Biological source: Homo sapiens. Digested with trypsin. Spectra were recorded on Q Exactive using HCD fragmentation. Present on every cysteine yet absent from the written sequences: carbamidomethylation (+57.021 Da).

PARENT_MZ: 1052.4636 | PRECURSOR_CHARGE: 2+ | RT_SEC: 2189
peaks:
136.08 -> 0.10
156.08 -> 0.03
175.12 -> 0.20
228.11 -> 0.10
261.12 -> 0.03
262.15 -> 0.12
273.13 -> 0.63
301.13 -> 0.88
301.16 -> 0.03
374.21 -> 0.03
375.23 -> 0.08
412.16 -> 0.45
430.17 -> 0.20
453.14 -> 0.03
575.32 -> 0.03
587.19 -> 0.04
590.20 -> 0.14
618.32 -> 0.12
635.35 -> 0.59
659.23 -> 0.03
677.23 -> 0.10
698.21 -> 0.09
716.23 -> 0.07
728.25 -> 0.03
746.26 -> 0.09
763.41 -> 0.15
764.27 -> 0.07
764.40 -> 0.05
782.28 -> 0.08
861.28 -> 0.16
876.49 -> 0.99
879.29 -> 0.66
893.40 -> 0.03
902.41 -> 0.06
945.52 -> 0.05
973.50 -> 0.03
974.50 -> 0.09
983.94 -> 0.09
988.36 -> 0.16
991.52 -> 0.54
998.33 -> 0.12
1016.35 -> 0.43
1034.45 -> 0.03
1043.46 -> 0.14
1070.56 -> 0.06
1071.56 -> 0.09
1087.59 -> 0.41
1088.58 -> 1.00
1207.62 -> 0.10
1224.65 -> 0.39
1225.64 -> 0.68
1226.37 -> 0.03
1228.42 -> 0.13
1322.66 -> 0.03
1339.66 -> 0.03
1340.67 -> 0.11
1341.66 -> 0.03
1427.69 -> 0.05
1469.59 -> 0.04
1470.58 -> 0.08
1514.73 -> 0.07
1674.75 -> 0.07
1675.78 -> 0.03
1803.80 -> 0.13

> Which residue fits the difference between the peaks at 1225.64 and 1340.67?
The two peaks differ by 115.03; this matches aspartate (D), residue mass 115.03.

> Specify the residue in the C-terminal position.
Arginine (R).

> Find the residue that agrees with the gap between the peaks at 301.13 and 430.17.
The interval measures 129.04 and matches glutamate (E), residue mass 129.04.

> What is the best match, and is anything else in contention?
- HYECSSDHPN[+0.9840]LQPYLSR (99%)

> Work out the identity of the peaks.
175.12 y1; 262.15 y2; 375.23 y3; 635.35 y5; 763.41 y6; 876.49 y7; 991.52 y8; 1088.58 y9; 1225.64 y10; 1340.67 y11; 1427.69 y12; 1514.73 y13; 1674.75 y14; 1803.80 y15; 902.41 y15²⁺; 983.94 y16²⁺; 301.13 b2; 430.17 b3; 590.20 b4; 677.23 b5; 764.27 b6; 879.29 b7; 1016.35 b8; 1228.42 b10; 1469.59 b12; 618.32 y5-NH3; 973.50 y8-H2O; 974.50 y8-NH3; 1070.56 y9-H2O; 1071.56 y9-NH3; 1207.62 y10-H2O; 1322.66 y11-H2O; 893.40 y15-H2O²⁺; 412.16 b3-H2O; 659.23 b5-H2O; 746.26 b6-H2O; 861.28 b7-H2O; 998.33 b8-H2O; 273.13 a2; 988.36 a8; 1043.46 p-H2O²⁺; 261.12 int PY; 374.21 int PYL; 453.14 int YEC; 136.08 imm Y

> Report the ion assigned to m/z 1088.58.
m/z 1088.58, ion y9, the last 9 residues (PNLQPYLSR), charge 1+.

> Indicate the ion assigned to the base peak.
m/z 1088.58 is due to y9, that is, the last 9 residues (PNLQPYLSR), charge 1+.

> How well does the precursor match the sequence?
Computed m/z 1052.4631, giving +0.5 ppm error.